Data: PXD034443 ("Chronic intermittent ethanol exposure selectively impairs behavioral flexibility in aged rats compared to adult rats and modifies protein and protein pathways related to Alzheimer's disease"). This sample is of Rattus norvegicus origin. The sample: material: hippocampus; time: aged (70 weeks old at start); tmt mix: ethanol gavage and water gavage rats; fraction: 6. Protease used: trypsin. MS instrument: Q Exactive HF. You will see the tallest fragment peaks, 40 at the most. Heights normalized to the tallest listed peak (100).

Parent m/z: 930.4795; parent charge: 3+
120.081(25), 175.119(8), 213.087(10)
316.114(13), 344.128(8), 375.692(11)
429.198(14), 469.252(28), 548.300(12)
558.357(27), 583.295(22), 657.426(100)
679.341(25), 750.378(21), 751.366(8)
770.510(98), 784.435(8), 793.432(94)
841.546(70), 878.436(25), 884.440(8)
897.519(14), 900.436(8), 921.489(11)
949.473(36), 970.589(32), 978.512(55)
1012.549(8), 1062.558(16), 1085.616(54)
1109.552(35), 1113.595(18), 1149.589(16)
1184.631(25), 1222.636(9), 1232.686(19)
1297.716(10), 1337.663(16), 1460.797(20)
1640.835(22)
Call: [+304.2071]-ENMAQALSPDMLATDLAYYLVR, almost certain, 99%
Chemical formula: C117[13C]7H198N28[15N]2O38S2
Theoretical neutral mass: 2788.4100 Da
Precursor error: +2.4 ppm
Bond coverage: 14 of 21
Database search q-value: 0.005
Protein: Argininosuccinate lyase (Asl, P20673)
Protein's organism: Rattus norvegicus
Measured neutral mass: 2788.417 Da
Order not shown by the fragments: E1-N2, P9-M11, A17-V21
Marked peaks: 175.119 is y1 | 344.128 is int(PDM) | 548.300 is b2 | 679.341 is b3 | 750.378 is b4 | 784.435 is y6 | 878.436 is b5 | 897.519 is y7 | 949.473 is b6 | 1012.549 is y8 | 1062.558 is b7 | 1113.595 is y9 | 1149.589 is b8 | 1184.631 is y10 | 1297.716 is y11 | 1640.835 is y14